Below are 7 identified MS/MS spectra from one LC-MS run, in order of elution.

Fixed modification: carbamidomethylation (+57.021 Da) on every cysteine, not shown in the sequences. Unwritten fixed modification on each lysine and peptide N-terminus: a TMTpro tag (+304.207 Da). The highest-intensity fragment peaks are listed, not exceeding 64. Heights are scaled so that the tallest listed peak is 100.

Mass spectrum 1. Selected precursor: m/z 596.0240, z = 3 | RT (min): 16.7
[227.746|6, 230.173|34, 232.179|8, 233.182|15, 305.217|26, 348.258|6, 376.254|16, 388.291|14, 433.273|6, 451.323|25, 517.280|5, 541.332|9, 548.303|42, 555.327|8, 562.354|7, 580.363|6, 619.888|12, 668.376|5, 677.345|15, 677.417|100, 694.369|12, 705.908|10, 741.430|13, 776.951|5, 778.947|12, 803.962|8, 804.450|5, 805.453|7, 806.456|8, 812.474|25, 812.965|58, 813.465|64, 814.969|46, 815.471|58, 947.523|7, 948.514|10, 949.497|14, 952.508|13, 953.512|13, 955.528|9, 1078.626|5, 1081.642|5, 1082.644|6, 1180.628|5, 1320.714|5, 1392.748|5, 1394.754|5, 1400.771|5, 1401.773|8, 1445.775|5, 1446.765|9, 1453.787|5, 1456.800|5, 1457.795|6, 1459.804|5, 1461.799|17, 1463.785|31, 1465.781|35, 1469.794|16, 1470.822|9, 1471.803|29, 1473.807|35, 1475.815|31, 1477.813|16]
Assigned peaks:
- 451.323: y1
- 580.363: y2
- 677.417: y3
- 619.888: y5 2+
- 705.908: y7 2+
- 376.254: b1
- 433.273: b2
- 548.303: b3
- 677.345: b4
- 555.327: b5 2+
- 668.376: b7 2+
- 562.354: y2-H2O
- 348.258: a1
- 305.217: intact tag
Proposed sequence: AGDEKPEK
Confidence: secure

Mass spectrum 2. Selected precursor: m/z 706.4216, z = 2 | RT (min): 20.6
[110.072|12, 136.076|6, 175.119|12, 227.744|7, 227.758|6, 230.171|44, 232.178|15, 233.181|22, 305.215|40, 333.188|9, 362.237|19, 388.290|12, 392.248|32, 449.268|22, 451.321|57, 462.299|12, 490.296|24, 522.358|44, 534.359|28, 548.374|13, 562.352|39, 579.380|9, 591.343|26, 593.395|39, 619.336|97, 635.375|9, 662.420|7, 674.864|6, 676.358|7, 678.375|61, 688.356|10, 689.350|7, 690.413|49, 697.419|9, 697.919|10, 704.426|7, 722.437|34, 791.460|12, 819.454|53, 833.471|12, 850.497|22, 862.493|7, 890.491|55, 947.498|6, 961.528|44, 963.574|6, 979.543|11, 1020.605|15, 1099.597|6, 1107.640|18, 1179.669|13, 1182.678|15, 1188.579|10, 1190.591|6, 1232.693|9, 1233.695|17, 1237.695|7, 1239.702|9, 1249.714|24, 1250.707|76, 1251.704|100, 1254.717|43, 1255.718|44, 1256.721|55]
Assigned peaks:
- 451.321: y1
- 522.358: y2
- 593.395: y3
- 722.437: y4
- 850.497: y5
- 963.574: y6
- 1020.605: y7
- 392.248: b1
- 449.268: b2
- 562.352: b3
- 690.413: b4
- 819.454: b5
- 890.491: b6
- 961.528: b7
- 704.426: y4-H2O
- 833.471: y5-NH3
- 534.359: a3
- 662.420: a4
- 791.460: a5
- 862.493: a6
- 697.419: precursor-H2O 2+
- 305.215: intact tag
- 697.919: precursor-H2O 2+ isotope
Proposed sequence: SGLQEAAK
Confidence: secure

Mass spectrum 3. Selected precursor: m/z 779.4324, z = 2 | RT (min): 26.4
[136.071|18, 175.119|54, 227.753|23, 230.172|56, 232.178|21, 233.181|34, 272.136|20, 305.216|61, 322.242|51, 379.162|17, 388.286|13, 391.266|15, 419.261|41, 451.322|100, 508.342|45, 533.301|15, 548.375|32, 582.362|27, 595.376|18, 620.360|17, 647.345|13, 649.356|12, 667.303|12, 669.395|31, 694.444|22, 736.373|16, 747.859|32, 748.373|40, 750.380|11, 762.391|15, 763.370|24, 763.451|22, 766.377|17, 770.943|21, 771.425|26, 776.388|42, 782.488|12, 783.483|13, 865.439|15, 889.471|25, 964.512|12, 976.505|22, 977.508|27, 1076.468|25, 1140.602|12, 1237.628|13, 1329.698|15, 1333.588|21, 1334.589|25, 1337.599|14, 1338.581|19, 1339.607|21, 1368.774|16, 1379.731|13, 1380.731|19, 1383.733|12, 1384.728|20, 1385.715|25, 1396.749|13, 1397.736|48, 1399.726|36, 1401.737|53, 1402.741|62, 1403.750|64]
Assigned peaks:
- 451.322: y1
- 582.362: y2
- 669.395: y3
- 419.261: b1
- 533.301: b2
- 647.345: b3
- 776.388: b4
- 889.471: b5
- 976.505: b6
- 391.266: a1
- 305.216: intact tag
- 977.508: b6 isotope
Proposed sequence: NNNELSMK
Confidence: secure

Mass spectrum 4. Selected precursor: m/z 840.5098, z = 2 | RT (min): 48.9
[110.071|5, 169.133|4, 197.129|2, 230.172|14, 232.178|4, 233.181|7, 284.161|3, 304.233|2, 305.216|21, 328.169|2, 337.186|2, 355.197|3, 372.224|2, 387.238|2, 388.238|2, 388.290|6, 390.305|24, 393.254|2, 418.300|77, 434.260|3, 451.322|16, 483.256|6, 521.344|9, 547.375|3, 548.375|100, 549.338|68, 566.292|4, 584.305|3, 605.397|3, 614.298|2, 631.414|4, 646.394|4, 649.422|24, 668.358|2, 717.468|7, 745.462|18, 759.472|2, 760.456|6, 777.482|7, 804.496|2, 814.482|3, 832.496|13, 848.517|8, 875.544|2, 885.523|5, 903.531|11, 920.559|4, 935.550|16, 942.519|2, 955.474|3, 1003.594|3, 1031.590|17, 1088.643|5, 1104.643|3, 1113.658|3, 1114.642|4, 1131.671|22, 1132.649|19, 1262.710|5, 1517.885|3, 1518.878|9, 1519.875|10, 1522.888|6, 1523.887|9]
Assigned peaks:
- 451.322: y1
- 548.375: y2
- 649.422: y3
- 777.482: y4
- 848.517: y5
- 935.550: y6
- 1131.671: y8
- 1262.710: y9
- 418.300: b1
- 549.338: b2
- 646.394: b3
- 745.462: b4
- 832.496: b5
- 903.531: b6
- 1031.590: b7
- 631.414: y3-H2O
- 759.472: y4-H2O
- 760.456: y4-NH3
- 1113.658: y8-H2O
- 814.482: b5-H2O
- 885.523: b6-H2O
- 390.305: a1
- 521.344: a2
- 717.468: a4
- 804.496: a5
- 1003.594: a7
- 169.133: internal-PV-CO
- 197.129: internal-PV
- 284.161: internal-PVS
- 328.169: internal-MPV
- 355.197: internal-PVSA
- 483.256: internal-PVSAQ
- 584.305: internal-PVSAQT
- 305.216: intact tag
Proposed sequence: LMPVSAQTPK
Confidence: secure

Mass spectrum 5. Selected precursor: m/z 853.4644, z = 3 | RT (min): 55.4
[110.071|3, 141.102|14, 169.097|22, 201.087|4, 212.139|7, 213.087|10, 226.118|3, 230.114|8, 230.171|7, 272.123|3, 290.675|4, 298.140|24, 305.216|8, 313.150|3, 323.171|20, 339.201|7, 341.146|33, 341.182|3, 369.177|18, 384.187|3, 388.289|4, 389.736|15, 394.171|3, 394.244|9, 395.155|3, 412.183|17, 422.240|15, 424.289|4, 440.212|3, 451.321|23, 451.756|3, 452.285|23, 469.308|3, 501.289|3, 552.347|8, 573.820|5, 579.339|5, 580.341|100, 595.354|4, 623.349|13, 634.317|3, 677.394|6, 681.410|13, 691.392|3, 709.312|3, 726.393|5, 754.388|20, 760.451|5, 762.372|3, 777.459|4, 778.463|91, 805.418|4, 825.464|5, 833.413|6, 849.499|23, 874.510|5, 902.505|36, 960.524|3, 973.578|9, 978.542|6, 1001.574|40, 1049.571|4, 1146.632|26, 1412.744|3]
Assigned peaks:
- 451.321: y1
- 681.410: y3
- 778.463: y4
- 389.736: y4 2+
- 849.499: y5
- 978.542: y6
- 1049.571: y7
- 1146.632: y8
- 573.820: y8 2+
- 452.285: b1
- 580.341: b2
- 677.394: b3
- 902.505: b5
- 1001.574: b6
- 1412.744: b10
- 760.451: y4-H2O
- 960.524: y6-H2O
- 424.289: a1
- 552.347: a2
- 874.510: a5
- 973.578: a6
- 141.102: internal-AP-CO
- 169.097: internal-AP
- 201.087: internal-AE
- 213.087: internal-PD
- 226.118: internal-QP
- 272.123: internal-AEA
- 298.140: internal-PAE
- 323.171: internal-QPP
- 341.146: internal-PDQ
- 369.177: internal-APAE
- 412.183: internal-PDQA
- 422.240: internal-PPQV
- 440.212: internal-QVPD
- 634.317: internal-PPQVPD
- 305.216: intact tag
Proposed sequence: FQPPQVPDQAPAEAPTEK
Confidence: secure

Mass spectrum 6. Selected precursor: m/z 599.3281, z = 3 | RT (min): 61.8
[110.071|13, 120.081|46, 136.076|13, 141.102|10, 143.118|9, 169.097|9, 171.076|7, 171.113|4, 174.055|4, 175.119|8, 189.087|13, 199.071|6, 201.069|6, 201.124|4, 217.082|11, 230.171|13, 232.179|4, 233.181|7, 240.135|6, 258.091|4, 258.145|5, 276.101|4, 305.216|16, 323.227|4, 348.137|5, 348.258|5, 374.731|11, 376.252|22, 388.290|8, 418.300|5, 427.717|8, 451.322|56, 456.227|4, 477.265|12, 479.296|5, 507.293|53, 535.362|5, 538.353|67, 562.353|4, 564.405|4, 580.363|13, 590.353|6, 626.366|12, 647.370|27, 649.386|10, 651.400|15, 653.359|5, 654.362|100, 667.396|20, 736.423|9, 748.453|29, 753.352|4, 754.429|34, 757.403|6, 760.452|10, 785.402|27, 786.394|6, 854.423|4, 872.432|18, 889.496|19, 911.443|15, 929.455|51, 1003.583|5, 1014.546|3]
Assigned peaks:
- 451.322: y1
- 538.353: y2
- 667.396: y3
- 754.429: y4
- 376.252: b1
- 507.293: b2
- 654.362: b3
- 785.402: b4
- 872.432: b5
- 929.455: b6
- 649.386: y3-H2O
- 736.423: y4-H2O
- 854.423: b5-H2O
- 911.443: b6-H2O
- 348.258: a1
- 479.296: a2
- 626.366: a3
- 757.403: a4
- 143.118: internal-GL-CO
- 171.113: internal-GL
- 189.087: internal-SE-CO
- 199.071: internal-SE-H2O
- 201.124: internal-LS
- 217.082: internal-SE
- 240.135: internal-SGL-H2O
- 258.091: internal-MSG-H2O
- 258.145: internal-SGL
- 276.101: internal-MSG
- 120.081: imm F
- 305.216: intact tag
Proposed sequence: AMFMSGLSESK
Confidence: secure

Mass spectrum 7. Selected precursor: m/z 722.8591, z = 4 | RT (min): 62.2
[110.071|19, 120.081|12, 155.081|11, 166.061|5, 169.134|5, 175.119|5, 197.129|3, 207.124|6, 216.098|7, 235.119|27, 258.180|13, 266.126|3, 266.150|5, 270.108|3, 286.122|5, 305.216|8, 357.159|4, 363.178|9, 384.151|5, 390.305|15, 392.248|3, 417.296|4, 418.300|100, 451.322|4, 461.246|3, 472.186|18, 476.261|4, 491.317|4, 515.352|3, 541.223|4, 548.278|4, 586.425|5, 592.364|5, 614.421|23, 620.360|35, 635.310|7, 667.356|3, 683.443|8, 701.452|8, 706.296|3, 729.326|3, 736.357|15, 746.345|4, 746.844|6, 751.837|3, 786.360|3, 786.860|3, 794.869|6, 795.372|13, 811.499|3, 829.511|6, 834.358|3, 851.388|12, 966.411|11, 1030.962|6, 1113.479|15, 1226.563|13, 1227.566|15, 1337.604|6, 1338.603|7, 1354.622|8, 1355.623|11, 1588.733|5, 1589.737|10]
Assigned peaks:
- 175.119: y1
- 461.246: y4
- 548.278: y5
- 635.310: y6
- 736.357: y7
- 851.388: y8
- 966.411: y9
- 1113.479: y10
- 1226.563: y11
- 1354.622: y12
- 746.345: y13 2+
- 1588.733: y14
- 794.869: y14 2+
- 418.300: b1
- 515.352: b2
- 614.421: b3
- 701.452: b4
- 829.511: b5
- 834.358: y8-NH3
- 1337.604: y12-NH3
- 786.360: y14-NH3 2+
- 683.443: b4-H2O
- 811.499: b5-H2O
- 390.305: a1
- 586.425: a3
- 155.081: internal-PG
- 169.134: internal-PV-CO
- 197.129: internal-PV
- 207.124: internal-PH-CO
- 216.098: internal-SQ
- 235.119: internal-PH
- 266.126: internal-HQ
- 286.122: internal-PGM
- 357.159: internal-PGMA
- 363.178: internal-PHQ
- 472.186: internal-PGMAD
- 476.261: internal-PHQL
- 110.071: imm H
- 120.081: imm F
- 305.216: intact tag
- 746.844: y13 2+ isotope
- 786.860: y14-NH3 2+ isotope
- 1227.566: y11 isotope
- 1338.603: y12-NH3 isotope
- 1355.623: y12 isotope
Proposed sequence: IPVSQPGMADPHQLFDDTSSAQSR
Confidence: secure

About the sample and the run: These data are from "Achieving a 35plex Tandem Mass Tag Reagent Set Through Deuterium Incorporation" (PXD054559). Sample source (organism): Homo sapiens. Sample conditions: material: cells. The proteins had been digested by trypsin. The fragments were produced by HCD.